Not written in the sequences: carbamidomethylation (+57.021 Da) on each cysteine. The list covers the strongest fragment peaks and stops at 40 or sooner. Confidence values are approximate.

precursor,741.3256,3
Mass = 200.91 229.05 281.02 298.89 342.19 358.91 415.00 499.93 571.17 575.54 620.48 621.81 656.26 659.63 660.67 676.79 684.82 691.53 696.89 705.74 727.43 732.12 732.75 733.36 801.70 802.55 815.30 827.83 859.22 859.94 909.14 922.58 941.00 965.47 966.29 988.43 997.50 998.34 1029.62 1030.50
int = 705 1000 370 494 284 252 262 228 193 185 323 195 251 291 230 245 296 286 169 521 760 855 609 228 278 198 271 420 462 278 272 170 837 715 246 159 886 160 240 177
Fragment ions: 815.30 -> y7, 801.70 -> y14(2+), 859.22 -> y15(2+), 941.00 -> y16(2+), 997.50 -> y17(2+), 229.05 -> b2, 342.19 -> b3, 620.48 -> b5, 988.43 -> y17-H2O(2+), 200.91 -> a2, 1029.62 -> y9 or b18-H2O(2+)
Putative peptide: VELYDGSYHEVDSSEM(+15.99)AFK (strong)
Chemical formula: C97H140N22O36S
Precursor error: +1.3 ppm
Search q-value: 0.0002
Protein: Elongation factor G (fusA, D6GR12)
Residues: 562-580
Species: Filifactor alocis
Precursor neutral mass: 2220.955 Da
Order taken from the database: V1-E2, G6-D12, S13-K19

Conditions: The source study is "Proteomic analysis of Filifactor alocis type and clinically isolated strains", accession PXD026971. Organism of origin: Filifactor alocis. Sample conditions: material: cells; medium: fastidious anaerobe agar; time: 3 days; extract: tryptic digest (PreOmics iST). The digestion used trypsin. Spectra from Orbitrap Fusion, fragmentation method HCD. MS2 resolution: low (0.5 m/z tolerance).